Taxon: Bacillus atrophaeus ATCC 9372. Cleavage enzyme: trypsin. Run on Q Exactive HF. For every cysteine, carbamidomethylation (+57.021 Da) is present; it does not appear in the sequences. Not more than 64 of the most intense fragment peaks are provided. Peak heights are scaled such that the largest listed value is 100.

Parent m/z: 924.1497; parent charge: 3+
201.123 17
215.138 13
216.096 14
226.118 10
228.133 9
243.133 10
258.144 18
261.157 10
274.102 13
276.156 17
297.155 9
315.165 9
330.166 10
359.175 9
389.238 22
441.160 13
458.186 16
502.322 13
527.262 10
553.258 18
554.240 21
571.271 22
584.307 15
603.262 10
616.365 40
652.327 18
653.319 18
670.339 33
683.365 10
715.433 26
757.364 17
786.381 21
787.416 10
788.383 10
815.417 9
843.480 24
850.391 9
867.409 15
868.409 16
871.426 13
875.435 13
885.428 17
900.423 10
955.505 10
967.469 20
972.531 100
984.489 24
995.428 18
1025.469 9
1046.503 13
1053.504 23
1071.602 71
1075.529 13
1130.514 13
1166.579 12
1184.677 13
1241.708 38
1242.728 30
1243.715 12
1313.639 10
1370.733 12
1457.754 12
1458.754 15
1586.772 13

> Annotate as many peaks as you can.
201.123: SL internal, 215.138: EI-CO internal, 216.096: SQ internal, 228.133: QV internal, 243.133: EI internal, 258.144: y2-H2O, 274.102: SEG internal, 276.156: y2, 297.155: VSQ-H2O internal, 315.165: VSQ internal, 330.166: SLE internal, 389.238: y3, 441.160: b4-NH3, 458.186: b4, 502.322: y4, 553.258: b5-H2O, 554.240: b5-NH3, 571.271: b5, 616.365: y5, 652.327: b6-H2O, 653.319: b6-NH3, 670.339: b6, 715.433: y6, 757.364: b7, 843.480: y7, 867.409: b8-H2O, 868.409: b8-NH3, 885.428: b8, 955.505: y8-NH3, 967.469: b9-NH3, 972.531: y8, 984.489: b9, 1053.504: b10-H2O, 1071.602: y9, 1184.677: y10, 1241.708: y11, 1313.639: b12, 1370.733: y12

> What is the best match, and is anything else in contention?
  QAEEIVSQVSLESEGLVEQVNLIEK 99%

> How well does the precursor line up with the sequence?
Since the calculated m/z is 924.1501, the error works out to -0.4 ppm.

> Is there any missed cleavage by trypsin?
No missed sites.